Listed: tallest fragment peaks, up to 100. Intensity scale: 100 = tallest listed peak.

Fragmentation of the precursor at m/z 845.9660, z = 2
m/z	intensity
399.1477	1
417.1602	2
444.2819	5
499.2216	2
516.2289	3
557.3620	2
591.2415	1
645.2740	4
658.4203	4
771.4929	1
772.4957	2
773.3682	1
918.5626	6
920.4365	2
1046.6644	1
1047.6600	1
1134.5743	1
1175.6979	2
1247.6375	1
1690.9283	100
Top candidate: SAEEVEKFITLPISK
ID confidence: firm, 99%
Modifications: none; Molecular formula: C77H127N17O25; Calculated monoisotopic mass: 1689.9189 Da; Precursor error: -0.9 ppm; Matched intensity: 96%; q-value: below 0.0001; Neutral mass: 1689.917 Da
Fragment matches: precursor 1690.9283, y8 918.5626, y4 444.2819, b6 645.2740, y6 658.4203, b5 516.2289, y10 1175.6979, y5 557.3620, b8 920.4365, b4 417.1602, b4-H2O 399.1477, b7 773.3682, y7 771.4929, b11 1247.6375, b10 1134.5743, y9 1046.6644

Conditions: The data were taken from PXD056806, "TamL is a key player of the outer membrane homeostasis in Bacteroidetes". This one is from Flavobacterium johnsoniae. Conditions of this sample: medium: CYE medium. Enzymatic digestion was performed using trypsin. Acquired on timsTOF Pro.